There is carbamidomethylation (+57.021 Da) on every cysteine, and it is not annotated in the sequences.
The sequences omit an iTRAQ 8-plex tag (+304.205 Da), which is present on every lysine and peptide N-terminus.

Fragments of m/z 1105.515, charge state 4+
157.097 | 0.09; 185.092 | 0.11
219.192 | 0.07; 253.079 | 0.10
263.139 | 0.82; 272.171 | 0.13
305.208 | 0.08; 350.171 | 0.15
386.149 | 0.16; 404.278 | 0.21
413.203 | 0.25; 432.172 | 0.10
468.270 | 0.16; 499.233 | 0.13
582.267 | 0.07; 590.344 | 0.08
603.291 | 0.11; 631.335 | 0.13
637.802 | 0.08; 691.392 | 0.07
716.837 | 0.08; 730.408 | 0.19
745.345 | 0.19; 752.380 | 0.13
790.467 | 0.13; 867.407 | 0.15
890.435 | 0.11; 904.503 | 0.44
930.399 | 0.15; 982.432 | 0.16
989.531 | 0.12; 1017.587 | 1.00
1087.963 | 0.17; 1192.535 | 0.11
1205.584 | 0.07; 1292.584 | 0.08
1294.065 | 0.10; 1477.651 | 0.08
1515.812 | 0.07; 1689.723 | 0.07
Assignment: YYVCVDTSGTGVLLPSIDPVECPDGQYFN(deam)DQHTNPR (fairly high, 90%)
PTMs: deamidation on N29
Chemical formula: C186[13C]7H288N49[15N]O65S2
Monoisotopic mass: 4418.0414 Da
Share of listed intensity explained: 28%
Backbone bonds with an ion: 13 of 35
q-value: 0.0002
Protein match: Peritrophin-44-like protein (C7M84_008578, A0A423T995)
Protein positions: 45-80
Organism: Penaeus vannamei
Measured neutral mass: 4418.031 Da
Peak annotations: y2 (272.171), internal PSID (413.203), b1 (468.270), b2 (631.335), b3 (730.408), y6 (752.380), y7 (867.407), b4 (890.435), y8 (982.432), y18++ (1087.963), b7 (1205.584), y22++ (1294.065), y12 (1477.651), y14 (1689.723)

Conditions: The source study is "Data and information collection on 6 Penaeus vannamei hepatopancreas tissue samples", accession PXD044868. Sample organism: Penaeus vannamei. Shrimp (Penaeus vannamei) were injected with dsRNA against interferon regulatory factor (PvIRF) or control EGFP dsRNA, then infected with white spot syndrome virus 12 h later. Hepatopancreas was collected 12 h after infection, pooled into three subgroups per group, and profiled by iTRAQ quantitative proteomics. The sample: material: hepatopancreas; treatment: white spot syndrome virus infection; time: 12 h post infection. Digestion enzyme: trypsin. Mass spectrometer: Q Exactive HF.